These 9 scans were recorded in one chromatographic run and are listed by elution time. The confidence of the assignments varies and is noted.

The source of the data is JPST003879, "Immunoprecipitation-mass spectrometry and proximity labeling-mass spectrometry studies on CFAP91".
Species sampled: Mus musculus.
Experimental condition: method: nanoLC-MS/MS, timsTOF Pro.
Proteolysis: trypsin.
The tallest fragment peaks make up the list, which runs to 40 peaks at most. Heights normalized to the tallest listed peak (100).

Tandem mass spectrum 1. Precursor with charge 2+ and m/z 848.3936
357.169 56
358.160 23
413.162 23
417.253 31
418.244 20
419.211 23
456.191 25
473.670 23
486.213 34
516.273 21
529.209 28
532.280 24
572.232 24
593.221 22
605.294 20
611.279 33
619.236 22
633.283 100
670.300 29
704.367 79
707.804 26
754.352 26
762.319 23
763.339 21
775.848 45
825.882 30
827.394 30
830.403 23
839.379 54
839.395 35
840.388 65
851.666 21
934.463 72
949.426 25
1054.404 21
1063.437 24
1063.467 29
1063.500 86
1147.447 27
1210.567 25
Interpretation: [Carbamidomethyl]-LGEEFEETTADNRK
Estimated probability: 0.75
Close rivals: none
Assigned peaks:
417.253 y3
532.280 y4
704.367 y6
934.463 y8
1063.500 y9
1210.567 y10
670.300 y11++
763.339 y13++
357.169 b3
486.213 b4
633.283 b5
762.319 b6
839.395 precursor-H2O++

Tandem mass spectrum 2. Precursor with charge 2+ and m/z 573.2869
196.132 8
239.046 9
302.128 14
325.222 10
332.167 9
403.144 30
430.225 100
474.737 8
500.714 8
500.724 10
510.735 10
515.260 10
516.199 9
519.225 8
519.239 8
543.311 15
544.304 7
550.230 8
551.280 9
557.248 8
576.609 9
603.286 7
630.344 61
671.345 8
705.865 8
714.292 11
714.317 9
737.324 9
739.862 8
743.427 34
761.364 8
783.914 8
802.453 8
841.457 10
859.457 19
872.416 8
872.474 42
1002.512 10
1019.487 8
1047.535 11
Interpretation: [Carbamidomethyl]-SEELSLPEGK
Estimated probability: 0.65
Close rivals: SE[Carbamidomethyl]ELSLPEGK (prob. 0.05)
The peaks do not settle the modification site.
Assigned peaks (first sequence):
430.225 y4
543.311 y5
630.344 y6
743.427 y7
872.474 y8
403.144 b3

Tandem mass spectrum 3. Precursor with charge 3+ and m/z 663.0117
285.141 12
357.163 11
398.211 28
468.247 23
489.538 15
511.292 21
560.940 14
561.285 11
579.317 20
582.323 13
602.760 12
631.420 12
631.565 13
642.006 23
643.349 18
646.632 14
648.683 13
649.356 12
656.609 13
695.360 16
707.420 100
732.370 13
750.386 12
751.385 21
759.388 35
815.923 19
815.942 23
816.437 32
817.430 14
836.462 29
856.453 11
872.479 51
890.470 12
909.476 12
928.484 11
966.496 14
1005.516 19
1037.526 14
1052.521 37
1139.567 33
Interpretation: [Carbamidomethyl]-GELIQHISSEEPVLHNK
Estimated probability: 0.50
Close rivals: GE[Carbamidomethyl]LIQHISSEEPVLHNK (prob. 0.15)
The peaks do not settle the modification site.
Assigned peaks (first sequence):
398.211 y3
511.292 y4
707.420 y6
836.462 y7
1052.521 y9
1139.567 y10
695.360 y12++
759.388 y13++
815.923 y14++
872.479 y15++
468.247 b8++
561.285 y10-H2O++
750.386 y13-H2O++
928.484 y16-NH3++
1005.516 b9-NH3

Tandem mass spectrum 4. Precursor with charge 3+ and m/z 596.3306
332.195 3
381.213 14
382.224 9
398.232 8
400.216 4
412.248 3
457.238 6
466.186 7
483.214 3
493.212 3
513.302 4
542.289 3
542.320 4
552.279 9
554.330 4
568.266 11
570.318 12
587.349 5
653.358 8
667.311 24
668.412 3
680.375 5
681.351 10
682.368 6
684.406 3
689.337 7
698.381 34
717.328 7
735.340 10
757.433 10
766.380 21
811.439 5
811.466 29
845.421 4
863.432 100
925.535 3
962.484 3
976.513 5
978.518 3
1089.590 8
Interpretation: [Carbamidomethyl]-DKVGLQILPVDGNPHK
Estimated probability: 0.70
Close rivals: none
Assigned peaks:
552.279 y5
667.311 y6
766.380 y7
863.432 y8
976.513 y9
1089.590 y10
400.216 b3
457.238 b4
570.318 b5
698.381 b6
811.466 b7
845.421 y8-H2O
680.375 b6-H2O
681.351 b6-NH3
483.214 int. PVDGN

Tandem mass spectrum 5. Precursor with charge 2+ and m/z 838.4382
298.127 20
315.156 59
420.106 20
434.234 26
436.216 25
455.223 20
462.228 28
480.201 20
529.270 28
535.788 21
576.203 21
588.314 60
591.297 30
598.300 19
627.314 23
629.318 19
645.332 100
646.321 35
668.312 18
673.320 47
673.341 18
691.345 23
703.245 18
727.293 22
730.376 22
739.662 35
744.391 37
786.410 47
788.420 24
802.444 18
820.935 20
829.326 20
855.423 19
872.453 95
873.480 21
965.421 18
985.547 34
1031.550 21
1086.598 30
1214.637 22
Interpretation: [Carbamidomethyl]-SLGFQTIQVGNQQAK
Estimated probability: 0.65
Close rivals: none
Assigned peaks:
588.314 y5
645.332 y6
744.391 y7
872.453 y8
985.547 y9
1086.598 y10
1214.637 y11
462.228 b4
691.345 b6
1031.550 b9
855.423 y8-NH3
673.320 b6-H2O
786.410 b7-H2O

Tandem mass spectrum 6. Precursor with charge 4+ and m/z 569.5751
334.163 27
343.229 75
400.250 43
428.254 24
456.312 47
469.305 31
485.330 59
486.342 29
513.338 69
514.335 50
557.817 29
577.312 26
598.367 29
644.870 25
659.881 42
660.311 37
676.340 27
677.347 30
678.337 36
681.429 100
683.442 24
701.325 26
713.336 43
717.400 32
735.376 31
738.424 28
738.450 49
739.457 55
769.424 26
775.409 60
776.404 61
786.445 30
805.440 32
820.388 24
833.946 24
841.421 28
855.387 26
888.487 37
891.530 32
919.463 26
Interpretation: [Carbamidomethyl]-KTLLGPAYGSPIEHAQVLPVK
Estimated probability: 0.30
Close rivals: none
Assigned peaks:
343.229 y3
456.312 y4
683.442 y6
891.530 y8
769.424 y14++
400.250 b3
513.338 b4
738.450 b7
676.340 int. PIEHAQ

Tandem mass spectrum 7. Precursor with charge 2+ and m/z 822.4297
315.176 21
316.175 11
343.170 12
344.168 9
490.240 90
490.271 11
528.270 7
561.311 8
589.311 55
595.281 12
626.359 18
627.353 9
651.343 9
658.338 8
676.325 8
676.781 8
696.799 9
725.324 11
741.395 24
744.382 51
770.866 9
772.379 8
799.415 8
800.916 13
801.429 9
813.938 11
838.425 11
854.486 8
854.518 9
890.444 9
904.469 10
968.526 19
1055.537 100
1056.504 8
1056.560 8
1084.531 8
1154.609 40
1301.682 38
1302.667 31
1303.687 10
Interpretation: [Carbamidomethyl]-VWFVSNIDGTHIAK
Estimated probability: 0.90
Close rivals: none
Molecular formula: C76H114N20O21 | Theoretical neutral mass: 1642.8467 Da | Bonds covered: 8 of 13
Assigned peaks:
626.359 y6
741.395 y7
854.486 y8
968.526 y9
1055.537 y10
528.270 y10++
1154.609 y11
1301.682 y12
651.343 y12++
744.382 y13++
343.170 b2
490.240 b3
589.311 b4
658.338 b5-H2O
772.379 b6-H2O
315.176 a2

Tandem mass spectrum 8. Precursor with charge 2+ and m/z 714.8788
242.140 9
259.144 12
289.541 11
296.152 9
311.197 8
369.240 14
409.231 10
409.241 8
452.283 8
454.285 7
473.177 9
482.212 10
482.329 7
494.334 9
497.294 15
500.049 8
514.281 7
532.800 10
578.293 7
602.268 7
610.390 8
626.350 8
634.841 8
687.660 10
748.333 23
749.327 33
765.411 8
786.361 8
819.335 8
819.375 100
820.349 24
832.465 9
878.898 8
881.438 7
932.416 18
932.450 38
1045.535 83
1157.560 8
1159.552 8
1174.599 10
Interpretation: AALQLIAEDLDEK
Estimated probability: 0.85
Close rivals: none
Molecular formula: C62H105N15O23 | Theoretical neutral mass: 1427.7508 Da | Bonds covered: 4 of 12
Assigned peaks:
748.333 y6
819.375 y7
932.450 y8
1045.535 y9
610.390 b6
602.268 y5-NH3
578.293 y10-H2O++
634.841 y11-H2O++

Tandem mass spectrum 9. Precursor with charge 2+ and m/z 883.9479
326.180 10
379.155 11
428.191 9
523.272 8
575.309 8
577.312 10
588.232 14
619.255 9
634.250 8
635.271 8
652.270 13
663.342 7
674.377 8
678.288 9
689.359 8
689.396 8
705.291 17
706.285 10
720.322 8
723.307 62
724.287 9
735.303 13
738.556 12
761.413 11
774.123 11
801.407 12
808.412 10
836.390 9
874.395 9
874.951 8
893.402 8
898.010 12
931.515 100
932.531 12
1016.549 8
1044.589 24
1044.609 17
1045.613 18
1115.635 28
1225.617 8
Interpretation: [Carbamidomethyl]-GYTSWAIGLSVTDLAR
Estimated probability: 0.35
Close rivals: none
Assigned peaks:
575.309 y5
674.377 y6
761.413 y7
931.515 y9
1044.609 y10
1115.635 y11
379.155 b3
652.270 b5
723.307 b6
836.390 b7
893.402 b8
634.250 b5-H2O
705.291 b6-H2O
874.951 precursor-H2O++
1045.613 y10 isotope